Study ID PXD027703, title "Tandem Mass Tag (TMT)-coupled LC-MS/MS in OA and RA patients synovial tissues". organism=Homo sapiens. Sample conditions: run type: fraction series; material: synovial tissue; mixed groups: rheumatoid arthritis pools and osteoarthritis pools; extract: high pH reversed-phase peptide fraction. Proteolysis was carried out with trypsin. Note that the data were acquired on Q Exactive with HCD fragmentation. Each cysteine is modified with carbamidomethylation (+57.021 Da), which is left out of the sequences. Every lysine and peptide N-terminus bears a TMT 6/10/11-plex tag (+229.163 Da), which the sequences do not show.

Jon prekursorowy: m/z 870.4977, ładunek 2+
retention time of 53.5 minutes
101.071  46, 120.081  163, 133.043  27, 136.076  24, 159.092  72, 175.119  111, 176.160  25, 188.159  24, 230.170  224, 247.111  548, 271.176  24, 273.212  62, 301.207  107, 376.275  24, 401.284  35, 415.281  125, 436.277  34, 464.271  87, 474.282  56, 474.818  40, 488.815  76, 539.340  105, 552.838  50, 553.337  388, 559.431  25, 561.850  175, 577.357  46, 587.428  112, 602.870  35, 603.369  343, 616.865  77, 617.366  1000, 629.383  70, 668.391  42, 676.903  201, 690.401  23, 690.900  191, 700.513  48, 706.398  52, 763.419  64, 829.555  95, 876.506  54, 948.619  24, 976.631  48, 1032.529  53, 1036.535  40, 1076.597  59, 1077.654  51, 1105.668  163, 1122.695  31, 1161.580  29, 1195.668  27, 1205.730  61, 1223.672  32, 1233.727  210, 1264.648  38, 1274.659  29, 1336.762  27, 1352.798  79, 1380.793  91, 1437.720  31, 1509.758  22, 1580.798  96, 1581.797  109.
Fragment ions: 247.11 is y2 +PM, 587.43 is b1 +K, 700.51 is b2 +I, 829.56 is b3 +E, 976.63 is b4 +F, 1105.67 is b5 +E, 553.34 is b5 2+, 1233.73 is b6 +Q, 617.37 is b6 2+, 1380.79 is b7 +F, 690.90 is b7 2+, 559.43 is a1, 1205.73 is a6, 1352.80 is a7, 101.07 is imm Q, 120.08 is imm F, 230.17 is cleaved tag
Call: KIEFEQFLPM
Reliability: 99%
Elemental formula: C77[13C]8H132N14[15N]2O20S
Calculated mass: 1738.9734 Da
Intensity explained: 54%
Backbone bonds with an ion: 8 of 9
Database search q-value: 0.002
Protein: Myosin light chain 1/3, skeletal muscle isoform (MYL1, P05976)
Residues: 107-116
Organism: Homo sapiens
Order taken from the database: P9-M10